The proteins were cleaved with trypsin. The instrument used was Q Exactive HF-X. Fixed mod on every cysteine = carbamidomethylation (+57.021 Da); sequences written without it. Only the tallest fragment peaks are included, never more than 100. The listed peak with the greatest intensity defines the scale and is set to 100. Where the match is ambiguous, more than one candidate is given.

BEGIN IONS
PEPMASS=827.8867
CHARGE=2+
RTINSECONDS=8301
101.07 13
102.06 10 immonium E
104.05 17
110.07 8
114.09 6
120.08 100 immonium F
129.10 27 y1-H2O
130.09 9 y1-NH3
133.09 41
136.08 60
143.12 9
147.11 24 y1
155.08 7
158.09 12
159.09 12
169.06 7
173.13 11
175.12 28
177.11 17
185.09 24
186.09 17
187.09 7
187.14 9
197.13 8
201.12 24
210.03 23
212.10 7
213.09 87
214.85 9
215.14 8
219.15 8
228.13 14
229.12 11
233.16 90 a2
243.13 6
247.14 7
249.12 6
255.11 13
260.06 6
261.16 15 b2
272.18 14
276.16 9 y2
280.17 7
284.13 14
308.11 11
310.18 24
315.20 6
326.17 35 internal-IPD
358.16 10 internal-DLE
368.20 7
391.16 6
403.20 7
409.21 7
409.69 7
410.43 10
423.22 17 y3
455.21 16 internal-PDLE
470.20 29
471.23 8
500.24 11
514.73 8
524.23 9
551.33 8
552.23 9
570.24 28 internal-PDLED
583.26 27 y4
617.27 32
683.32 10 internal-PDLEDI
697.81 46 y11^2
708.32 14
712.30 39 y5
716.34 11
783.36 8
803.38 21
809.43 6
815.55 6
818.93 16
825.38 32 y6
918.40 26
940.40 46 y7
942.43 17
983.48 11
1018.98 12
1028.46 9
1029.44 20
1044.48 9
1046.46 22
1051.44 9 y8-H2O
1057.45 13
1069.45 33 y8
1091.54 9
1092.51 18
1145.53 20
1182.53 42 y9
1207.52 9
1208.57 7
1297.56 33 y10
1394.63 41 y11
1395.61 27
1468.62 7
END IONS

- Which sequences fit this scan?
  {"FIPDLEDIECFEK": "99%"}

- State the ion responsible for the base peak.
  The identity of the m/z 120.08 peak is immonium F: the immonium ion of phenylalanine.

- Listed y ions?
  y1, y2, y3, y4, y5, y6, y7, y8, y9, y10 and y11.

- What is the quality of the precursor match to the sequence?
  Error -0.5 ppm vs. calculated m/z 827.8871.